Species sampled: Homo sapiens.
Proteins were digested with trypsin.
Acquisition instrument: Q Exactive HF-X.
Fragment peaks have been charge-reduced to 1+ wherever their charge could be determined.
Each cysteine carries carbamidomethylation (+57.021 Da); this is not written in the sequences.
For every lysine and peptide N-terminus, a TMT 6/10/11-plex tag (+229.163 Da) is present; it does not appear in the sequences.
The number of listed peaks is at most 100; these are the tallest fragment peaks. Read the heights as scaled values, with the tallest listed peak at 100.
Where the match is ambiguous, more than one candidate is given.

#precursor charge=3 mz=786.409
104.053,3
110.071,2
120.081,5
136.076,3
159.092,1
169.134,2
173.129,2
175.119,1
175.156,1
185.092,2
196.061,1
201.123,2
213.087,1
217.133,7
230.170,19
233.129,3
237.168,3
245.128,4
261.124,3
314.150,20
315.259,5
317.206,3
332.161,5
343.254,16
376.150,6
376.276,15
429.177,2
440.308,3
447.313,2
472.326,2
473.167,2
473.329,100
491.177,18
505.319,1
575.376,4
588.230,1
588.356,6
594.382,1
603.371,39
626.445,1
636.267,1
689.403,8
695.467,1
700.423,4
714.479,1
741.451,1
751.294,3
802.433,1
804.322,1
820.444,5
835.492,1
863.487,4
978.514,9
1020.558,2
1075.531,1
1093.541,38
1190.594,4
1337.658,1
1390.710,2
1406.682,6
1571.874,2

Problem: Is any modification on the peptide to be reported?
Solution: Nope.

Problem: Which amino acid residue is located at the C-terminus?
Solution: K, lysine.

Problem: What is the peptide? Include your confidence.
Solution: LPYPYDDPFSLMTDPK, probability 99%

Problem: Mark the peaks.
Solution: 473.329 (y2), 603.371 (b3), 1093.541 (b7), 314.150 (PFS-H2O internal), 230.170 (tag ion), 491.177 (PYDD internal), 343.254 (b1), 376.276 (y1), 978.514 (b6), 689.403 (y4), 217.133 (PF-CO internal), 376.150 (PYD internal), 1406.682 (b10-H2O), 588.356 (y3), 820.444 (y5), 315.259 (a1), 332.161 (PFS internal), 120.081 (Imm-F), 1190.594 (b8), 863.487 (b5), 575.376 (a3), 700.423 (b4), 245.128 (PF internal), 440.308 (b2), 237.168 (y2++), 136.076 (Imm-Y), 104.053 (Imm-M), 751.294 (PYPYDD internal), 261.124 (PY internal), 233.129 (PY-CO internal), 201.123 (SL internal), 1020.558 (y7), 173.129 (SL-CO internal), 185.092 (DP-CO internal), 802.433 (y5-H2O), 835.492 (a5), 636.267 (PYPYD internal), 213.087 (DP internal), 1075.531 (b7-H2O), 588.230 (PYDDP internal), 1337.658 (b9)